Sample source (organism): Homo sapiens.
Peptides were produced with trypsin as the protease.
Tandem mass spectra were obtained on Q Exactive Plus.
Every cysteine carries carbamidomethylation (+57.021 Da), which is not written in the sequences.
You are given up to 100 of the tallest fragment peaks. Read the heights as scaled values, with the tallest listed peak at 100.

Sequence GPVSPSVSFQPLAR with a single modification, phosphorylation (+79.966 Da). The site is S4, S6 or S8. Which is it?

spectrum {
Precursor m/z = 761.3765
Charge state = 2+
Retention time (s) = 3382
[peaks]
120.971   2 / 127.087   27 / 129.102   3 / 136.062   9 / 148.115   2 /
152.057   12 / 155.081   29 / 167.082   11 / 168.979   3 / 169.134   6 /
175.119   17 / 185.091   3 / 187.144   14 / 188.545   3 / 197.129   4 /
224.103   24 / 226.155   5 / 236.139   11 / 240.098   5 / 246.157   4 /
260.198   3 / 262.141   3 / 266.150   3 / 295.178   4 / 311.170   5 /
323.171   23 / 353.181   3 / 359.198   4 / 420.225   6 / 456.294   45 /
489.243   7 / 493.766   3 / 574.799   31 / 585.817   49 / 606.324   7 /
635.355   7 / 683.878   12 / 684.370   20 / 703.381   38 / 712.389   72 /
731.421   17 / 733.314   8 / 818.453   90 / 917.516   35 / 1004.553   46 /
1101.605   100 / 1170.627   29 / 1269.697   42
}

The modification sits at S4, so the peptide is GPVS(ph)PSVSFQPLAR. Fits S4, not S6: y9 at 1004.553 and y10 at 1101.605. Take y7 at 818.453, y9 at 1004.553 and y10 at 1101.605: this evidence fits S4 and not S8.

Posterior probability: 0.99
Peak labels:
175.119,y1
246.157,y2
456.294,y4
731.421,y6
818.453,y7
917.516,y8
1004.553,y9
1101.605,y10
155.081,b2
1170.627,y11-H3PO4
585.817,y11-H3PO4++
1269.697,y12-H3PO4
635.355,y12-H3PO4++
683.878,y13-H3PO4++
236.139,b3-H2O
323.171,b4-H3PO4
420.225,b5-H3PO4
606.324,b7-H3PO4
127.087,a2
226.155,a3
712.389,precursor-H3PO4++
167.082,int(PS-H2O)
169.134,int(PV-CO)
185.091,int(PS)
197.129,int(PV)